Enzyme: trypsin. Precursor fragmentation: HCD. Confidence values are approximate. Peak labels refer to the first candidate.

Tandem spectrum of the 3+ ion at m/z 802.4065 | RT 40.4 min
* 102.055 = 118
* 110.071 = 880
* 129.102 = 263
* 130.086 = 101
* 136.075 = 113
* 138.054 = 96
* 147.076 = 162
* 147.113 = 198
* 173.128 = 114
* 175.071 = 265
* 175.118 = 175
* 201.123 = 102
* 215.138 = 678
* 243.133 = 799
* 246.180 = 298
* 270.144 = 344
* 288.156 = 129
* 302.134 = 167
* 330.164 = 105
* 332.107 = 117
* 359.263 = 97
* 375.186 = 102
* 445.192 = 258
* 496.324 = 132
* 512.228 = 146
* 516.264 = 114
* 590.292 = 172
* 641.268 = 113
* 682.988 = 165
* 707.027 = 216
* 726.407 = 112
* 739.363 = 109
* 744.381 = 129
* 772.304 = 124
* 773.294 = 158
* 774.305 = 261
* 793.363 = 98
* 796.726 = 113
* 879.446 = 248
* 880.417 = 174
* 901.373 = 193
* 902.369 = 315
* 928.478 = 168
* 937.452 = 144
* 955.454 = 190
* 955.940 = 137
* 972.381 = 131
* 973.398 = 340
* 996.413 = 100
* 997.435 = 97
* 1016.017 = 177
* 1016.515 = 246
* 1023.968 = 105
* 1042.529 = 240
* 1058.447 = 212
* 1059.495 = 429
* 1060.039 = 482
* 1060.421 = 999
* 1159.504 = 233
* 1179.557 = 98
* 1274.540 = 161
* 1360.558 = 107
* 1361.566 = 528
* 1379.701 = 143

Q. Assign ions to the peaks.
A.
147.113,y1
246.180,y2
359.263,y3
496.324,y4
726.407,y6
928.478,y8
1042.529,y9
1179.557,y10
590.292,y10^2
1379.701,y12
879.446,y15^2
1016.017,y18^2
744.381,y20^3
175.071,b2
288.156,b3
375.186,b4
739.363,b14^2
955.454,b18^2
1023.968,b19^2
129.102,y1-H2O
130.086,y1-NH3
270.144,b3-H2O
147.076,a2
796.726,p-NH3^3
102.055,imm(E)
110.071,imm(H)
1016.515,y18^2 13C

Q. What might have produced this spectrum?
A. SSISSSVHQISLHNSDTEHIVK, probability 99%